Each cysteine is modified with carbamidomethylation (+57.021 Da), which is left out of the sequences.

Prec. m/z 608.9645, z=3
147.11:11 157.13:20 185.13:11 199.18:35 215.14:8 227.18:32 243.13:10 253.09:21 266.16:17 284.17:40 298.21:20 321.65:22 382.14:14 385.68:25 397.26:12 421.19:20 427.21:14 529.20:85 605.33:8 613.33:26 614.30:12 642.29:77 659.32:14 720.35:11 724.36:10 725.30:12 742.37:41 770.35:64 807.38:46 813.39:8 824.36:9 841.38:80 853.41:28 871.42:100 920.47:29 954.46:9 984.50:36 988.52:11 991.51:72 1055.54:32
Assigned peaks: y1 (147.11), y2 (284.17), y3 (397.26), y5 (613.33), y6 (742.37), y7 (871.42), y8 (984.50), y9 (1055.54), b2 (253.09), b3 (382.14), b4 (529.20), b5 (642.29), b5^2 (321.65), b6 (770.35), b6^2 (385.68), b7 (841.38), b7^2 (421.19), b8 (954.46), y2-H2O (266.16), y6-H2O (724.36), y7-H2O (853.41), y7-H2O^2 (427.21), b7-NH3 (824.36), a5 (614.30), a7 (813.39), int AI-CO (157.13), int AI (185.13), int IE-CO (215.14), int IE (243.13)
Sequence: HDEFLQAIEESELHK
Estimated probability: 99%
Lower-ranked matches: none found
Modifications: none
Formula: C80H121N21O28
Monoisotopic mass: 1823.8690 Da
Precursor error: +1.5 ppm
Bonds covered: 12 of 14
Protein match: GNAT family N-acetyltransferase (GPY51_09185, A0A6L9JIH2)
Protein positions: 26-40
Taxon: Photorhabdus laumondii
Neutral mass: 1823.872 Da
Stretches of unproven order: H1-D2, S11-E12

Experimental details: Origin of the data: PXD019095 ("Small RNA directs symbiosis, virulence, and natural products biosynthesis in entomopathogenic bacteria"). The material is from Photorhabdus laumondii. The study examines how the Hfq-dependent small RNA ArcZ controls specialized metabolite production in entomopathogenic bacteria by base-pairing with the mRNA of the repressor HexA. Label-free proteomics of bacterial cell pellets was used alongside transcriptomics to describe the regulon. Protein cleavage by trypsin. Acquired on Q Exactive.